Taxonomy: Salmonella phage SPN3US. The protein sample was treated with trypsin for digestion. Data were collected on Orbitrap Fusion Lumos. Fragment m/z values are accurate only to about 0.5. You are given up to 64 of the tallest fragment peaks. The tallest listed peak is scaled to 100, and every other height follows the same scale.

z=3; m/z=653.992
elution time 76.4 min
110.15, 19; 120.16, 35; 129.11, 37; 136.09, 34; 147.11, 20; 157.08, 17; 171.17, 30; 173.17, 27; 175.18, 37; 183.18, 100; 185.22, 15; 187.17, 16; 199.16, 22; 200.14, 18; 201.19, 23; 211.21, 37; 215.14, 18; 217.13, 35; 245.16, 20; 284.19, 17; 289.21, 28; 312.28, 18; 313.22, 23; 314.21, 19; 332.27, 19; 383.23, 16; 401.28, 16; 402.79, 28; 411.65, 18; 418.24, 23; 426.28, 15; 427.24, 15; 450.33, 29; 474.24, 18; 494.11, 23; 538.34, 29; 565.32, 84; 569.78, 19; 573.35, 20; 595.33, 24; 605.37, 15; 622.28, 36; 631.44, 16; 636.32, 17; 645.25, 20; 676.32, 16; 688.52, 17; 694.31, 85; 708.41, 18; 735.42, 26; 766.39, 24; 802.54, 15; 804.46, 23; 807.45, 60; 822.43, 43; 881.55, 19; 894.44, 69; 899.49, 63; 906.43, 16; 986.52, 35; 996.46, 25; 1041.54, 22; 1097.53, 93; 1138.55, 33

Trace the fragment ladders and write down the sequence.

Taking the precursor at m/z 653.992 with its charge of 3+, we get a neutral mass of 1958.954 Da.

y series, read from the C-terminus, beginning at water plus a proton (19.018):
y1 175.18: +156.16 = R
y2 289.21: +114.03 = N
y3 418.24: +129.03 = E
y4 565.32: +147.08 = F
y5 694.31: +128.99 = E
y6 807.45: +113.14 = L/I
y7 894.44: +86.99 = S
y8 1041.54: +147.10 = F
y9 1138.55: +97.01 = P
Last y -> MH+ (whole peptide): 821.41 = an unresolved gap

b ions read from the N-terminal end; the starting point is a proton (1.007):
b(n) 622.28: +621.27 = an unresolved gap
b(n) 735.42: +113.14 = L/I
b(n) 822.43: +87.01 = S

Result: [gap 621.27]LSPFSLEFENR, incomplete where a mass is shown. L is written for L/I.

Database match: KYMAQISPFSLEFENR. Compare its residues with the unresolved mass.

621.27 Da is KYMAQ, whose residues add up to 621.294.
Total: 1958.956 Da calculated, 1958.954 Da from the precursor.

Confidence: 99%
Peak labels: {"y5": 694.31, "y4": 565.32, "y7": 894.44, "y6": 807.45, "b7": 822.43, "y1": 175.18, "b5": 622.28, "immonium F": 120.16, "immonium Y": 136.09, "y9": 1138.55, "y2": 289.21, "b6": 735.42, "b7-H2O": 804.46, "y3": 418.24, "y8": 1041.54, "y9++": 569.78, "b7++": 411.65, "y1-H2O": 157.08, "y5-H2O": 676.32}